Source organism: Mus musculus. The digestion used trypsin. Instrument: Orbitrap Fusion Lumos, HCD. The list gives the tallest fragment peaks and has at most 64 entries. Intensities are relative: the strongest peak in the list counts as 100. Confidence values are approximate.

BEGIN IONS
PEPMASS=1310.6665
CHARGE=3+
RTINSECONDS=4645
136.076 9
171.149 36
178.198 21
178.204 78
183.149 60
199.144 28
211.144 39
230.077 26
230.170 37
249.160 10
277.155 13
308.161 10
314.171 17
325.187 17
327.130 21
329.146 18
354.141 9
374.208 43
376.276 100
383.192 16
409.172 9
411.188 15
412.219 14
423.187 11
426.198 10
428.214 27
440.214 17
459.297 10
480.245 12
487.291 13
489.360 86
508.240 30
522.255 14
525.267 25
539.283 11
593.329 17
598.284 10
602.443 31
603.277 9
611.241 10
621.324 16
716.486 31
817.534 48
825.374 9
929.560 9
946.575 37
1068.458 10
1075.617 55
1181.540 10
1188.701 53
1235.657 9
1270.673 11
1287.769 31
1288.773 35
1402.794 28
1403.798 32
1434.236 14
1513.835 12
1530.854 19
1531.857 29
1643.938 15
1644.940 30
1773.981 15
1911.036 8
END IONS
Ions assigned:
376.28	y1
489.36	y2
602.44	y3
716.49	y4
817.53	y5
946.58	y6
1075.62	y7
1188.70	y8
1287.77	y9
1402.79	y10
1530.85	y11
1643.94	y12
199.14	b2
314.17	b3
428.21	b4
525.27	b5
1513.84	y11-NH3
411.19	b4-NH3
508.24	b5-NH3
621.32	b6-NH3
171.15	a2
183.15	internal PI-CO
211.14	internal PI
230.08	internal DN
249.16	internal IY-CO
277.16	internal IY
325.19	internal NPI
327.13	internal DNP
329.15	internal VDN
354.14	internal ESH
374.21	internal PIY
426.20	internal VDNP
440.21	internal DNPI
487.29	internal PIYL
136.08	Y immonium
230.17	tag ion
1288.77	y9 M+1
1403.80	y10 M+1
1531.86	y11 M+1
Sequence: VVDNPIYLSDM[Oxidation]GAALTGAESHELQDVLEETNILK[TMT6plex]
Confidence: very likely
Modified residues: oxidation on M11 and a TMT 6/10/11-plex tag on K34
Calculated monoisotopic mass: 3928.9819 Da
Explained intensity: 76%
Cleavages seen: 16 of 33
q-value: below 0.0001
Protein match: Lon protease homolog, mitochondrial (Lonp1, Q8CGK3)
Residues: 313-346
Observed mass: 3928.978 Da
Order taken from the database: I6-E22